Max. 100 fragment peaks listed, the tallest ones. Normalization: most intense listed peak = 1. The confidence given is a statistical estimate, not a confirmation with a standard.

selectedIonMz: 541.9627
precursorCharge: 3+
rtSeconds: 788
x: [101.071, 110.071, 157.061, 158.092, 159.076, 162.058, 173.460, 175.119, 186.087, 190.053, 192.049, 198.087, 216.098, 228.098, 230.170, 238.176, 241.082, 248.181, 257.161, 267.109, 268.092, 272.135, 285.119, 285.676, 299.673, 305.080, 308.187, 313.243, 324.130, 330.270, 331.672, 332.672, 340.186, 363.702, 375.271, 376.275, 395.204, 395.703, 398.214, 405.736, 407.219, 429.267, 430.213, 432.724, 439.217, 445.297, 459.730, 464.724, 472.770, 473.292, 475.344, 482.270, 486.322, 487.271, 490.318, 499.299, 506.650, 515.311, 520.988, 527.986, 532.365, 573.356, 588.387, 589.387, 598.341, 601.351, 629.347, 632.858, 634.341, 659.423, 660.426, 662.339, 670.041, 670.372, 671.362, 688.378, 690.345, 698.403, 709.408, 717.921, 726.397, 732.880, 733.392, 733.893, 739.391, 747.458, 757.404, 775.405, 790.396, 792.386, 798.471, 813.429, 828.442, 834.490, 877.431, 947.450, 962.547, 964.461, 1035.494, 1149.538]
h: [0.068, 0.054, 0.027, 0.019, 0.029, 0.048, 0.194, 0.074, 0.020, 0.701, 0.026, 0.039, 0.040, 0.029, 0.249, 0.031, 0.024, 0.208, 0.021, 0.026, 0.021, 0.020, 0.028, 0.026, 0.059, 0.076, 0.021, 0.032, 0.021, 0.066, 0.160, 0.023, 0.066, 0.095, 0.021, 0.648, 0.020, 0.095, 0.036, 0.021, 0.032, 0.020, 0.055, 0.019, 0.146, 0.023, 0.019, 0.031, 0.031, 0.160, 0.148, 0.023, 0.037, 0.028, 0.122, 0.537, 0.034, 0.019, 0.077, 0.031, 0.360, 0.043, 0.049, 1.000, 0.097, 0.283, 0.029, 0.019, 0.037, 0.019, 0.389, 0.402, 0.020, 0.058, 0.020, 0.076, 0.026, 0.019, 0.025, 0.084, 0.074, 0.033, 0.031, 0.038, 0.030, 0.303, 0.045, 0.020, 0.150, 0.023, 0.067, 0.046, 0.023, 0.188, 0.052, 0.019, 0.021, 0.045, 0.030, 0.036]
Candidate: (+42.01)-M(+15.99)DK(+229.16)QSSAGGVK(+229.16)
Confidence in the match: 99%
PTMs: acetylation on the N-terminus, oxidation on M1, a TMT 6/10/11-plex tag on K3 and a TMT 6/10/11-plex tag on K11 | Chemical formula: C62[13C]8H120N16[15N]2O23S | Bond coverage: 10 of 10 | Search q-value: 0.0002
What each peak is:
m/z 589.387: y4
m/z 190.053: b1
m/z 376.275: y1
m/z 662.339: b3
m/z 660.426: y5
m/z 532.365: y3
m/z 747.458: y6
m/z 601.351: int. DK(+229.16)Q
m/z 230.170: tag ion
m/z 834.490: y7
m/z 473.292: int. DK(+229.16)
m/z 331.672: b3²⁺
m/z 790.396: b4
m/z 475.344: y2
m/z 439.217: b5²⁺
m/z 598.341: b3-CH4SO
m/z 395.703: b4²⁺
m/z 717.921: y10²⁺
m/z 305.080: b2
m/z 688.378: int. DK(+229.16)QS
m/z 726.397: b4-CH4SO
m/z 101.071: Imm-Q
m/z 430.213: b5-H2O²⁺
m/z 877.431: b5
m/z 162.058: a1
m/z 813.429: b5-CH4SO
m/z 964.461: b6
m/z 573.356: int. K(+229.16)QS
m/z 216.098: int. QS
m/z 198.087: int. QS-H2O
m/z 486.322: int. K(+229.16)Q
m/z 634.341: a3
m/z 1149.538: b9
m/z 238.176: y2²⁺
m/z 472.770: y8-H2O²⁺
m/z 1035.494: b7
m/z 159.076: int. SA
m/z 709.408: y10-NH3²⁺
m/z 241.082: b2-CH4SO
m/z 445.297: int. DK(+229.16)-CO
m/z 962.547: y8
m/z 186.087: int. AGG

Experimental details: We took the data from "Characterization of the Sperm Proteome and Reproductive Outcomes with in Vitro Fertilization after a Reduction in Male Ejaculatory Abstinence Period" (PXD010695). The sample was obtained from Homo sapiens. Experimental condition: material: sperm from semen; clinical group: normal. Proteolysis: trypsin. Precursors were fragmented using HCD; instrument: Orbitrap Fusion.